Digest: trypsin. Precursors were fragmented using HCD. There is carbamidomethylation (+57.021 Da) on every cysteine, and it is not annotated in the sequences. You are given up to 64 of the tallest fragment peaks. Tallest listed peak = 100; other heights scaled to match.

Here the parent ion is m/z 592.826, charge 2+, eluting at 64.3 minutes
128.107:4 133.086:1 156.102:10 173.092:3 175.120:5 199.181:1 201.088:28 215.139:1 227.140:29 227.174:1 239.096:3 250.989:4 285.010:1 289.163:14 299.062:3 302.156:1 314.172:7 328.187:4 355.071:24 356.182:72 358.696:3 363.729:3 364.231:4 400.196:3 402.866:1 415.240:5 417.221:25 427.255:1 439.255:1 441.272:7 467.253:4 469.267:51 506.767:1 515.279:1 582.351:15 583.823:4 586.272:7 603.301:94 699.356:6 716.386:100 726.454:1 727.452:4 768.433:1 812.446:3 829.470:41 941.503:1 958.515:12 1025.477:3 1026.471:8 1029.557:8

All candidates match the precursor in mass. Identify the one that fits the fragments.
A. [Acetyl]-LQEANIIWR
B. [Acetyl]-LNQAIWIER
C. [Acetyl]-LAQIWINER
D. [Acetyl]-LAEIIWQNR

D.

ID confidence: confident, 99%
Peak annotations:
a1	128.107
b1	156.102
int(AE-CO)	173.092
y1	175.120
int(II-CO)	199.181
int(AE)	201.088
b2	227.140
int(II)	227.174
y2	289.163
y4²⁺	302.156
int(AEI)	314.172
a3	328.187
b3	356.182
y5²⁺	358.696
y3-NH3	400.196
y6²⁺	415.240
y3	417.221
int(AEII)	427.255
a4	441.272
b4	469.267
y8-NH3²⁺	506.767
y8²⁺	515.279
b5	582.351
parent-H2O²⁺	583.823
y4-NH3	586.272
y4	603.301
y5-NH3	699.356
y5	716.386
b6	768.433
y6-NH3	812.446
y6	829.470
y7	958.515
y8	1029.557